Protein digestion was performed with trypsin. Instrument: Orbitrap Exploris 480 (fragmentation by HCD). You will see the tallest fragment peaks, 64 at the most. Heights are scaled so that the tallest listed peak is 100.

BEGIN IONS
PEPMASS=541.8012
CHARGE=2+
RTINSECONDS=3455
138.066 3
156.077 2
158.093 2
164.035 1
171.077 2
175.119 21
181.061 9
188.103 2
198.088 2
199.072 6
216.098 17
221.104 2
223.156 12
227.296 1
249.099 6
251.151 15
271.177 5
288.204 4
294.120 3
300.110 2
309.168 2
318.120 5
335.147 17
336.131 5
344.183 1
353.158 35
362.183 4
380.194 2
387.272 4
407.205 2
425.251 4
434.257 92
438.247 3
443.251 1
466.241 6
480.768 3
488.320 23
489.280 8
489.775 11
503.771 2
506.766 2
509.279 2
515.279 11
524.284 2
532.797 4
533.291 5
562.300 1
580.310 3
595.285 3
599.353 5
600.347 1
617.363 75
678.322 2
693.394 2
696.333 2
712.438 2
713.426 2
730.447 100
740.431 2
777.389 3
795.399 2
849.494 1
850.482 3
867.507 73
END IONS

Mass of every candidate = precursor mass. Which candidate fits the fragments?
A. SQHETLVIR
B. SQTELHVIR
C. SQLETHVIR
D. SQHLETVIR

D fits best.

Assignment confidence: almost certain
Assigned peaks:
y1-NH3 158.093
y1 175.119
a2 188.103
b2-H2O 198.088
b2-NH3 199.072
b2 216.098
internal HL-CO 223.156
internal HL 251.151
y2-NH3 271.177
y2 288.204
b3-H2O 335.147
b3-NH3 336.131
internal LET 344.183
b3 353.158
internal HLE-H2O 362.183
internal HLE 380.194
y3 387.272
y7-H2O^2 425.251
y7^2 434.257
a4 438.247
internal LETV 443.251
b4 466.241
y4 488.320
y8-H2O^2 489.280
y8-NH3^2 489.775
precursor-H2O^2 532.797
precursor-NH3^2 533.291
b5 595.285
y5-H2O 599.353
y5 617.363
b6-H2O 678.322
b6 696.333
y6-H2O 712.438
y6-NH3 713.426
y6 730.447
b7-H2O 777.389
b7 795.399
y7-H2O 849.494
y7-NH3 850.482
y7 867.507